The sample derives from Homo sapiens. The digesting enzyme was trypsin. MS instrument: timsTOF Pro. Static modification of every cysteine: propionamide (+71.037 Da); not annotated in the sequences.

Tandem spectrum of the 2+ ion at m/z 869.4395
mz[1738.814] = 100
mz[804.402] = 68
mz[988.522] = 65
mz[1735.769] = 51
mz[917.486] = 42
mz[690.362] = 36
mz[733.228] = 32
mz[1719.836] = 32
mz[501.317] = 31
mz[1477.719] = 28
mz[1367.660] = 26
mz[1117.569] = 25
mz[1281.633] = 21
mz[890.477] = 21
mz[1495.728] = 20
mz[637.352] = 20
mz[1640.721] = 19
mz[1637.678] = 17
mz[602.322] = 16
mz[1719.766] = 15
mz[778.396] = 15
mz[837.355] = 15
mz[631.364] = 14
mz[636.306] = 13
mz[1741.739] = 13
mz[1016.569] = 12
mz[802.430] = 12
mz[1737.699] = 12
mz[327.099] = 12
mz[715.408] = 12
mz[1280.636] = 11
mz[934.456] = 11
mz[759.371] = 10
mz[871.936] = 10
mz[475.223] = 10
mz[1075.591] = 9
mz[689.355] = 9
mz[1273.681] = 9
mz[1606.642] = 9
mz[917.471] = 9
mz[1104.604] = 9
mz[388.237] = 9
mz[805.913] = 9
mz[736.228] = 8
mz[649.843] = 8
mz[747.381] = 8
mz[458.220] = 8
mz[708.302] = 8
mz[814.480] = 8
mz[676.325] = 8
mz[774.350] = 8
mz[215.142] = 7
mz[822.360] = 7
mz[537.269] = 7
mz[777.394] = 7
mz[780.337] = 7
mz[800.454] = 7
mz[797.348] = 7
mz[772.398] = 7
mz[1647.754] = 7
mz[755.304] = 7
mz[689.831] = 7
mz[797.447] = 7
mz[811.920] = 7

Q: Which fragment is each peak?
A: {"a2": 215.142, "y4": 388.237, "b4": 458.220, "y5": 501.317, "y7": 804.402, "y8": 917.486, "b8": 934.456, "y9": 988.522, "y10": 1117.569, "y11": 1280.636, "y12": 1367.660, "y13-H2O": 1477.719, "y13": 1495.728}

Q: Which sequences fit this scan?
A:
1) LEQSYEALCELAAAR | 99%

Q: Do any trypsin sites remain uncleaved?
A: Missed sites: 0.

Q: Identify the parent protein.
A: Spectrin beta chain, non-erythrocytic 2 (SPTBN2, O15020), residues 619 to 633.

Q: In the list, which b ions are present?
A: b4 and b8.

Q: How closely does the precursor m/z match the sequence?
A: Taking 869.4274 as the calculated m/z, the error equals +13.9 ppm.